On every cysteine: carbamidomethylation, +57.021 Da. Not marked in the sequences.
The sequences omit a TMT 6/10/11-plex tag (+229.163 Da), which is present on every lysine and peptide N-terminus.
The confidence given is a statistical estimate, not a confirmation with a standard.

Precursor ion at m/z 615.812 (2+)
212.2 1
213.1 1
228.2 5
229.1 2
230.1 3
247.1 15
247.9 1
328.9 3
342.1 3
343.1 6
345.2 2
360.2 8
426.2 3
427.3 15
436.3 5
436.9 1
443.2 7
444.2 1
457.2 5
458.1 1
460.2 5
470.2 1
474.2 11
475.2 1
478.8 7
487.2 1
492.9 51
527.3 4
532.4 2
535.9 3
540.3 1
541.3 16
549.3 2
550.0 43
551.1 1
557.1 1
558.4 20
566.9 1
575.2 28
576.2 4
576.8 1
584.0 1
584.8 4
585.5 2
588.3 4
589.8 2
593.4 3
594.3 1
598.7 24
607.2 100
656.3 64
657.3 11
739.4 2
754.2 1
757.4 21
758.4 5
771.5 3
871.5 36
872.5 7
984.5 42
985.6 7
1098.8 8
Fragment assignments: y2 +NN 247.1 | y3 +L 360.2 | y4 +N 474.2 | y5 +T 575.2 | y7 +PV 771.5 | b2 +DD 460.2 | b4 +PV 656.3 | b5 +T 757.4 | b6 +N 871.5 | b7 +L 984.5 | y2-NH3 230.1 | y3-H2O 342.1 | y3-NH3 343.1 | y4-NH3 457.2 | b2-NH3 443.2 | b5-H2O 739.4 | precursor-H2O++ 607.2 | b2-NH3 isotope 444.2 | y4-NH3 isotope 458.1 | y4 isotope 475.2 | y5 isotope 576.2 | b5 isotope 758.4 | b6 isotope 872.5 | b7 isotope 985.6
Peptide: DDPVTNLNN
Confidence in the match: 99%
Modified residues: only the fixed ones; Elemental formula: C48[13C]4H84N13[15N]O20; Intensity explained: 60%; Bond coverage: 5 of 8; Source protein: Alpha-actinin-4 (ACTN4, O43707)

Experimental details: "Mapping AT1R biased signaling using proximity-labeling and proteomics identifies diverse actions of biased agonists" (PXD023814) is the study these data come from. The sample comes from Homo sapiens. Recorded for this sample: material: cells (streptavidin-enriched proximity-labeled proteins); genotype: doxycycline-inducible AT1R-APEX overexpression; extract: biotin-streptavidin enrichment; method: TMT multiplexed labeling, Orbitrap. Digestion of the proteins employed trypsin. The peptide ions were fragmented by CID. Fragment tolerance: 0.5 m/z.